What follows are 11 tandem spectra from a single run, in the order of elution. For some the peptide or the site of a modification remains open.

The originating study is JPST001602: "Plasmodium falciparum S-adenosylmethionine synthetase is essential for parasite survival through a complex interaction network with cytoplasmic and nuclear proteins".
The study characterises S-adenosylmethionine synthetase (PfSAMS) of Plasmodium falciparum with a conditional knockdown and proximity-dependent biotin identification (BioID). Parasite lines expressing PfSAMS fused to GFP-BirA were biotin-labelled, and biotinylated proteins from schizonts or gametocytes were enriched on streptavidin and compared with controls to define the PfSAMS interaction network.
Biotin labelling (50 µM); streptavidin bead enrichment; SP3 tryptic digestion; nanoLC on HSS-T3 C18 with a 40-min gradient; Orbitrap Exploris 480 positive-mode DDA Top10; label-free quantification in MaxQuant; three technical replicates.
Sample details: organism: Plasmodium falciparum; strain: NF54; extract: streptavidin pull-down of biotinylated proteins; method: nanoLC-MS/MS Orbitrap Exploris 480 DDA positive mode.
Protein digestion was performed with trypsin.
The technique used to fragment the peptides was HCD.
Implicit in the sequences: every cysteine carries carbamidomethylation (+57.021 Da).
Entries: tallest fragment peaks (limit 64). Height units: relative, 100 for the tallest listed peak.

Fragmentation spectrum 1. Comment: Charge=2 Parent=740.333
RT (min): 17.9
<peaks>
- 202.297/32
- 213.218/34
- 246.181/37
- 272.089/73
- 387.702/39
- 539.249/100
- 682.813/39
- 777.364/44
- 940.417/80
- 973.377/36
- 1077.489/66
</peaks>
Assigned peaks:
mz,ion
246.181,y2 +VK
777.364,y7
940.417,y8 +Y
1077.489,y9 +H
539.249,y9^2
682.813,y12^2 +SSI
272.089,b3-18
Candidate sequences:
#1 DSSIHYDEEGTVK (90%)
PTMs: none | Bond coverage: 5 of 12

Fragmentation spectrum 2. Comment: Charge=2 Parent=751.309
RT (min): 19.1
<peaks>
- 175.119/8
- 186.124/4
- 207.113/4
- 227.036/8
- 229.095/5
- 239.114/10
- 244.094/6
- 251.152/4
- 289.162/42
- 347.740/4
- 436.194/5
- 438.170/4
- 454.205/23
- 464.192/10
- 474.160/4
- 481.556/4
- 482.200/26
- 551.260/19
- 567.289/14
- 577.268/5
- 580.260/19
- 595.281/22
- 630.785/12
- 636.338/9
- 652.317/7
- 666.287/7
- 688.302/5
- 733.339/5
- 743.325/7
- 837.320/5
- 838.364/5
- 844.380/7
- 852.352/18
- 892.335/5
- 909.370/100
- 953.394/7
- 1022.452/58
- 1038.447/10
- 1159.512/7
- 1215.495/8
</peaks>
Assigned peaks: nothing assigned
Candidate sequences: no confident match

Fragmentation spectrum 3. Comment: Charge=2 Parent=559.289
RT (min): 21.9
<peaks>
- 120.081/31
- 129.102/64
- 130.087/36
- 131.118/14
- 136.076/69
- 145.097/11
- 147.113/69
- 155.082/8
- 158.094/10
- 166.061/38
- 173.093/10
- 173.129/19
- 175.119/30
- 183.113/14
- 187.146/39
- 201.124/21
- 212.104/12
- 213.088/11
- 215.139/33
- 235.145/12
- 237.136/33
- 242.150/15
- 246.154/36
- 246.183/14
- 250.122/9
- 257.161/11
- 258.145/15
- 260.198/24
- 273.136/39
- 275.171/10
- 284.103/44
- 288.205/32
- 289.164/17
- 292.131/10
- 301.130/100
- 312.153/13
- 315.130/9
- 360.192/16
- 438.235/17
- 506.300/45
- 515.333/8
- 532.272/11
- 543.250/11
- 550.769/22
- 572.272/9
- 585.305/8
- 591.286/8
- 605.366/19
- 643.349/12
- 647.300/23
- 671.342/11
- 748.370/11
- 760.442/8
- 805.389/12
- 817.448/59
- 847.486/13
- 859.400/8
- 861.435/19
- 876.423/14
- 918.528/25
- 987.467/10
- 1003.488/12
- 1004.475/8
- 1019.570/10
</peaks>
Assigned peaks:
mz,ion
147.113,y1 +K
275.171,y2 +Q
438.235,y3 +Y
585.305,y4 +F
748.370,y5 +Y
876.423,y6 +Q
1004.475,y7 +Q
242.150,b2 +IQ
129.102,y1-18
130.087,y1-17
257.161,y2-18
258.145,y2-17
859.400,y6-17
987.467,y7-17
550.769,precursor-17^2
120.081,imm. F
136.076,imm. Y
Candidate sequences:
#1 IQQYFYQK (99%)
PTMs: none | Bond coverage: 7 of 7

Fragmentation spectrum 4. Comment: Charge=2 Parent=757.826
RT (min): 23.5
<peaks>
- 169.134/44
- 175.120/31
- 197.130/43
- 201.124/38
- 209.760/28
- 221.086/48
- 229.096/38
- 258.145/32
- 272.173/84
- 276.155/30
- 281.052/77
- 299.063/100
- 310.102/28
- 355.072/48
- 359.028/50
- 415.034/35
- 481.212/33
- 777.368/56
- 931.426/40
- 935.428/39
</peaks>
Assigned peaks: nothing assigned
Candidate sequences: not identified

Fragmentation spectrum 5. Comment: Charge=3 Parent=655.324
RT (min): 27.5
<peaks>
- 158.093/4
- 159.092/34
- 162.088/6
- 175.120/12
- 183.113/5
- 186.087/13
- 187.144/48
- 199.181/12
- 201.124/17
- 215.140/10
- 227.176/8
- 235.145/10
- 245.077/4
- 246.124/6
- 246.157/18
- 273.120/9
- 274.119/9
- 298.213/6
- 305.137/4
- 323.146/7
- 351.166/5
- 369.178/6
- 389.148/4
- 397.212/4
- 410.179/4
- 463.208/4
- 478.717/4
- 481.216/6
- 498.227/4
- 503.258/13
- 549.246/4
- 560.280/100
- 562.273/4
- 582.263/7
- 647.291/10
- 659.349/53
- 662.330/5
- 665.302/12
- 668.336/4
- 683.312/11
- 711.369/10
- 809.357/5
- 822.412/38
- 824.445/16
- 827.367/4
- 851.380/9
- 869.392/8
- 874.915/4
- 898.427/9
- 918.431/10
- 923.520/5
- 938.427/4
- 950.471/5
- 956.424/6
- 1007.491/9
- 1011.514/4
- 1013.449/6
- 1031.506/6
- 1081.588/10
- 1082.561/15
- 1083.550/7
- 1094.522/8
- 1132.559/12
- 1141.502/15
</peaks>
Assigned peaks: nothing assigned
Candidate sequences: no reliable match
Part of the spectrum fits: NAHSATTWSGQYVGGAEAR [z=3] - y1 175.120, b2 186.087, y2 246.157, b3 323.146, b4 410.179, b5 481.216, y5 503.258, y6 560.280, b6 582.263, y7 659.349, b7 683.312, y8 822.412, b8 869.392, y9 950.471, b9 956.424, y10 1007.491, b10 1013.449, y11 1094.522, b11 1141.502

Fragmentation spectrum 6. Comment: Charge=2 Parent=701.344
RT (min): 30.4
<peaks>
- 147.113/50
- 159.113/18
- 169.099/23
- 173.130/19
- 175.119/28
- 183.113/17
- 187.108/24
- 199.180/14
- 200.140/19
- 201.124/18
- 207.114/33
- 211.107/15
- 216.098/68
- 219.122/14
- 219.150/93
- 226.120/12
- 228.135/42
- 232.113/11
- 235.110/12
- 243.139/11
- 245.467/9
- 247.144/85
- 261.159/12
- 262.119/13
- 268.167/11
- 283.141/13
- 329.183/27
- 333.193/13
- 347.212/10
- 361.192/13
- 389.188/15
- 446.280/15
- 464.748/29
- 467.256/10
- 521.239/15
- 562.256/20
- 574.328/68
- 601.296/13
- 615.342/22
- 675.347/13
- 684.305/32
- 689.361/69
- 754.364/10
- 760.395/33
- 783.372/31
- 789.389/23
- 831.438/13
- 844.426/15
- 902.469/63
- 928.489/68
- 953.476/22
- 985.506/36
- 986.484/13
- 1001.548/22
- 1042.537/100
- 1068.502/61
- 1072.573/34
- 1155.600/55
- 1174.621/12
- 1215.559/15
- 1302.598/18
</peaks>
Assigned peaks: nothing assigned
Candidate sequences: not identified
Part of the spectrum fits: TNIAVLNLGTNDR [z=2] - y1 175.119, b2 216.098, b3 329.183, y5 562.256, y6 675.347, y7 789.389, y8 902.469, y10 1072.573

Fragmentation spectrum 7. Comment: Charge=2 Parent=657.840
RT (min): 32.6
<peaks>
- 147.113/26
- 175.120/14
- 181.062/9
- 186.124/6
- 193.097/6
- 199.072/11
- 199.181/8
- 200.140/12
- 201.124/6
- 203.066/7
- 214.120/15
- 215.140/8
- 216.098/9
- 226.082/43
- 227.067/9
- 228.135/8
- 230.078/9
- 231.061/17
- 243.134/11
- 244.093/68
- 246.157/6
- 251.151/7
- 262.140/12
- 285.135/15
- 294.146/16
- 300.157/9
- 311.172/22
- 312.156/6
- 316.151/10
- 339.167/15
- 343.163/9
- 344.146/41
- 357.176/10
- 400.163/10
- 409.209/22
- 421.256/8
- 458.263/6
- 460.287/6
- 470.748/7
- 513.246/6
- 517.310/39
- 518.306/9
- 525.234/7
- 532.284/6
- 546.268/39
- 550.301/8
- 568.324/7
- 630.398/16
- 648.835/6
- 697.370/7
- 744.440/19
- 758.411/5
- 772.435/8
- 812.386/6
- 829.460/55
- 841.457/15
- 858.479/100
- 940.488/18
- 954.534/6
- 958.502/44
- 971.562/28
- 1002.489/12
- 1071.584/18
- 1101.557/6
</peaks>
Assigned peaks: nothing assigned
Candidate sequences: unknown

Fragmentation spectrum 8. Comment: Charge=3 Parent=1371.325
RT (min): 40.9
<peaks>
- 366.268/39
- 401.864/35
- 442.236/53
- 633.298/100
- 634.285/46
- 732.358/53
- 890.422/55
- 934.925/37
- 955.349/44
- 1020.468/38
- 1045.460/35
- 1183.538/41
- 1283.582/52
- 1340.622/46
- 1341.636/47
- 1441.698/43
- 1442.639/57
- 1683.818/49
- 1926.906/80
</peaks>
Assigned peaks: nothing assigned
Candidate sequences: not identified

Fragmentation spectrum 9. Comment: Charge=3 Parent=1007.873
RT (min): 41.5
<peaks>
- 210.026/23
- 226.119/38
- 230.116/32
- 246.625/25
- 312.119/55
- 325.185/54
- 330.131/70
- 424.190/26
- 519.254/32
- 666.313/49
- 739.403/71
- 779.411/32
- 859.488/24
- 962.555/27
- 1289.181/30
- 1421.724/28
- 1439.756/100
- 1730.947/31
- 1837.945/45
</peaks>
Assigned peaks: nothing assigned
Candidate sequences: no reliable match

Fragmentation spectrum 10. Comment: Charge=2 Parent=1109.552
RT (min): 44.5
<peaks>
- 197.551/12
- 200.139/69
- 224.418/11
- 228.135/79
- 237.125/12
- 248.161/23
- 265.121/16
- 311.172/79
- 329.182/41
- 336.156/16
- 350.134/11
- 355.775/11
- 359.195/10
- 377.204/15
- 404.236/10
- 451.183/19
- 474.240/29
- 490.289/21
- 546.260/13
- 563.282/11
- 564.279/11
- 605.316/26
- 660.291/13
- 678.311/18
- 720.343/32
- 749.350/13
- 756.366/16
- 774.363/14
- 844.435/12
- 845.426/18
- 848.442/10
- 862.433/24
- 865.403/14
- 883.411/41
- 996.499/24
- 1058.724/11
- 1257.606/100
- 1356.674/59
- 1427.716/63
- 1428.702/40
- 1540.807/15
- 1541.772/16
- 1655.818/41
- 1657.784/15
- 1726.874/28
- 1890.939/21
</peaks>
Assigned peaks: nothing assigned
Candidate sequences: not identified

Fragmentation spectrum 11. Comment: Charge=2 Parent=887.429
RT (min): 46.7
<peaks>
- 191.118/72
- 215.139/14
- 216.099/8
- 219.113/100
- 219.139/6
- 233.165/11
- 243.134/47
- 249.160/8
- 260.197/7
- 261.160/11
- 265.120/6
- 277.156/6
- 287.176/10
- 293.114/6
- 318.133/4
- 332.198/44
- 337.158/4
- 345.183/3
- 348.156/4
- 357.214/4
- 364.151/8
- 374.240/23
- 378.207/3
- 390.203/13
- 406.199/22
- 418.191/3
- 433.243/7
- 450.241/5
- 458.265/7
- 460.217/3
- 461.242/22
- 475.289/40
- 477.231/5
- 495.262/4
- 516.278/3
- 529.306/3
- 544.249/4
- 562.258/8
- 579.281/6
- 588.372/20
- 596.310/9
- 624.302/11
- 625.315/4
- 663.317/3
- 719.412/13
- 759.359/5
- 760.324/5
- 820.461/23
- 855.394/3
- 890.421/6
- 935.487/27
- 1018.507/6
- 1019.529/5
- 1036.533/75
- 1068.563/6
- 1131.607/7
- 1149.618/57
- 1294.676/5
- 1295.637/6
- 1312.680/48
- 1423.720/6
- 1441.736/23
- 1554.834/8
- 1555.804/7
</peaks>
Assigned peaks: nothing assigned
Candidate sequences: none found
Part of the spectrum fits: AFLEYLTDTMLTNLK [z=2] - b2 219.113, y2 260.197, b3 332.198, y3 374.240, b4 461.242, y4 475.289, y5 588.372, b5 624.302, y6 719.412, y7 820.461, y8 935.487, y9 1036.533, y10 1149.618, y11 1312.680